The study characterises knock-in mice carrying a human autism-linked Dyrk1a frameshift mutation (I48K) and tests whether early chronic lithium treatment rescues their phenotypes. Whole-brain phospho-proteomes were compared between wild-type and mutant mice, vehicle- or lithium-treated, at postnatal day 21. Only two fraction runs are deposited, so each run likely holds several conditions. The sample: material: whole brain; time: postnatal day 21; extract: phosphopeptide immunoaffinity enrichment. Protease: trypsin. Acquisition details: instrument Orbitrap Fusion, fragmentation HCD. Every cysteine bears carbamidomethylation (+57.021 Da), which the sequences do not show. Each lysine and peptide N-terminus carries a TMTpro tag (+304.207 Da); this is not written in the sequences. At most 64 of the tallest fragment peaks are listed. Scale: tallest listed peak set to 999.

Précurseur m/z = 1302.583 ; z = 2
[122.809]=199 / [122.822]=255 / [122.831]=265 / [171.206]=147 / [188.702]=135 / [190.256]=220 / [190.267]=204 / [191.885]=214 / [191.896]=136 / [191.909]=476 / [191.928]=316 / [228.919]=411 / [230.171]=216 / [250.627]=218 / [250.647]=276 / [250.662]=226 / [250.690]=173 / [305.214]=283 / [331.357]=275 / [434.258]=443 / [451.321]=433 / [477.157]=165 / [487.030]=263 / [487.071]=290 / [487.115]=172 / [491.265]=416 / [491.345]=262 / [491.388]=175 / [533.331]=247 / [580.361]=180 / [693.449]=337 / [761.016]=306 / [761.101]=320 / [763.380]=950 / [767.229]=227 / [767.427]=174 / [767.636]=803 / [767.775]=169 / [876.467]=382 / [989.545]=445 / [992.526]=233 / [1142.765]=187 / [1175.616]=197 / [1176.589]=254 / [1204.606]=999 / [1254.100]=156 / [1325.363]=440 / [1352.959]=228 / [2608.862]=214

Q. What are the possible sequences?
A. EVDDILGEGS[+79.9663]DDS[+79.9663]DIEK
Match confidence: near certain, 99%
Next best: n/a

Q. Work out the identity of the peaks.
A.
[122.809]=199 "?" / [122.822]=255 "?" / [122.831]=265 "?" / [171.206]=147 "?" / [188.702]=135 "?" / [190.256]=220 "?" / [190.267]=204 "?" / [191.885]=214 "?" / [191.896]=136 "?" / [191.909]=476 "?" / [191.928]=316 "?" / [228.919]=411 "?" / [230.171]=216 "?" / [250.627]=218 "?" / [250.647]=276 "?" / [250.662]=226 "?" / [250.690]=173 "?" / [305.214]=283 "tag ion" / [331.357]=275 "?" / [434.258]=443 "b1+" / [451.321]=433 "y1+" / [477.157]=165 "?" / [487.030]=263 "?" / [487.071]=290 "?" / [487.115]=172 "?" / [491.265]=416 "?" / [491.345]=262 "?" / [491.388]=175 "?" / [533.331]=247 "b2+" / [580.361]=180 "y2+" / [693.449]=337 "y3+" / [761.016]=306 "?" / [761.101]=320 "?" / [763.380]=950 "b4+" / [767.229]=227 "?" / [767.427]=174 "?" / [767.636]=803 "?" / [767.775]=169 "?" / [876.467]=382 "b5+" / [989.545]=445 "b6+" / [992.526]=233 "y6-H3PO4+" / [1142.765]=187 "?" / [1175.616]=197 "b8+" / [1176.589]=254 "?" / [1204.606]=999 "?" / [1254.100]=156 "?" / [1325.363]=440 "?" / [1352.959]=228 "?" / [2608.862]=214 "?"

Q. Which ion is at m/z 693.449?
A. The signal at m/z 693.449 corresponds to y3+, namely the last 3 residues (IEK), charge 1+.

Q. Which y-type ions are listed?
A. y1, y2 and y3.

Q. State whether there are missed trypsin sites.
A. Zero.

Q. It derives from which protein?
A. RNA polymerase II subunit A C-terminal domain phosphatase (Ctdp1, Q7TSG2), residues 851 to 867.